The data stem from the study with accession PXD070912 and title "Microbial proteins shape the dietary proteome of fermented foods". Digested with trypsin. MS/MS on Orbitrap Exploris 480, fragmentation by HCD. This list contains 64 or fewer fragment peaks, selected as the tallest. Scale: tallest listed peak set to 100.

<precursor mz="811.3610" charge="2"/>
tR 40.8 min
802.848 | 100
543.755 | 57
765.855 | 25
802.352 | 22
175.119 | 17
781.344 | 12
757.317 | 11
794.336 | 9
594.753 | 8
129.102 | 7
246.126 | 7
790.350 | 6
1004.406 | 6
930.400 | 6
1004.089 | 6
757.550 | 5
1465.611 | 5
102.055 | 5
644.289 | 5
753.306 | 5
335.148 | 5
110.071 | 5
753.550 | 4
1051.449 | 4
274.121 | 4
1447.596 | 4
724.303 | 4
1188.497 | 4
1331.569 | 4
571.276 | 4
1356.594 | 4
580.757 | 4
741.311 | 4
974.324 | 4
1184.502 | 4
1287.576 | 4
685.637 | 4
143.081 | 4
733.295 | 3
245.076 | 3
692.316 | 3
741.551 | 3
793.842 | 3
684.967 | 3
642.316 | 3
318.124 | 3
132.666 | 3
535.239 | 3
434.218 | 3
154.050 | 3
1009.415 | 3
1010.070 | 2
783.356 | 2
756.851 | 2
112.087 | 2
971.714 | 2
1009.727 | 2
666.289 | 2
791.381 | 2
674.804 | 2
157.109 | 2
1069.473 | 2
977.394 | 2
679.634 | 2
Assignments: imm. H = 110.071 | imm. R-NH3 = 112.087 | y1-H2O = 157.109 | y1 = 175.119 | a2 = 246.126 | b2 = 274.121 | y2-NH3 = 318.124 | y2 = 335.148 | y3 = 434.218 | y8-NH3 2+ = 535.239 | y8 2+ = 543.755 | y4 = 571.276 | b9 2+ = 594.753 | y5 = 642.316 | b10 2+ = 644.289 | y10-NH3 2+ = 666.289 | y10 2+ = 674.804 | b5 = 692.316 | b11 2+ = 724.303 | y6 = 802.352 | precursor-NH3 2+ = 802.848 | y7 = 930.400 | b8 = 1051.449 | y8-NH3 = 1069.473 | y9-NH3 = 1184.502 | b9 = 1188.497 | b10 = 1287.576 | y10-NH3 = 1331.569 | b11 = 1447.596
Peptide: C[Carbamidomethyl]LFDRQC[Carbamidomethyl]AHVC[Carbamidomethyl]R - very strong
Molecular formula: C65H104N24O19S3
Monoisotopic mass: 1620.7072 Da
Precursor error: +0.2 ppm
Backbone bonds with an ion: 9 of 11
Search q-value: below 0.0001
Observed mass: 1620.707 Da
Order not shown by the fragments: C1-L2, F3-D4